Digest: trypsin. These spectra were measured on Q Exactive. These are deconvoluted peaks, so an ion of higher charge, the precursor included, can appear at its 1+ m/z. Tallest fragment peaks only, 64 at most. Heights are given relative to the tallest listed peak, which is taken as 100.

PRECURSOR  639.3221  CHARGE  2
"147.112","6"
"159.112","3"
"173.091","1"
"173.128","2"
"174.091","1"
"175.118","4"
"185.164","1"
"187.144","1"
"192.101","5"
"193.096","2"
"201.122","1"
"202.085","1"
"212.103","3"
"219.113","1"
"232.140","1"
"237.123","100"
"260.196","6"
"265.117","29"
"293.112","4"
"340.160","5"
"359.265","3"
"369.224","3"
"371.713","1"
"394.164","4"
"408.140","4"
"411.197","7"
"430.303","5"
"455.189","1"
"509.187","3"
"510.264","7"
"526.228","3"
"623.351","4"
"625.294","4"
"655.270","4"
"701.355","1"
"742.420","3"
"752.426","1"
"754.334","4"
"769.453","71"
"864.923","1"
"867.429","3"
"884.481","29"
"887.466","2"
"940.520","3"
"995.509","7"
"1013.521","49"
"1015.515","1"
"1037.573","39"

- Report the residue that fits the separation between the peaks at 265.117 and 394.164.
  The match is glutamate (E): gap 129.047, residue mass 129.043.

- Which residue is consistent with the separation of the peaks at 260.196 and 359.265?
  Observed 99.069, residue mass 99.068, matched to valine (V).

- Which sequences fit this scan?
  TYEDPNQAVLK
P(correct): 99%

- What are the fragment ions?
  237.123	a2
769.453	y7
1013.521	y9
265.117	b2
884.481	y8
995.509	y9-H2O
510.264	internal-PNQAV
411.197	internal-PNQA
147.112	y1
260.196	y2
430.303	y4
340.160	internal-PNQ
394.164	b3
623.351	internal-PNQAVL
293.112	internal-YE
408.140	internal-YED
509.187	b4
212.103	internal-PN
359.265	y3
455.189	internal-DPNQ
752.426	y7-NH3

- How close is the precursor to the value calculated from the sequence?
  Since the calculated m/z is 639.3222, the error works out to -0.2 ppm.

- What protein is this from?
  Ephrin type-A receptor 2 (EPHA2, P29317), residues 593 to 603.

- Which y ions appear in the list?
  y1, y2, y3, y4, y7, y8 and y9.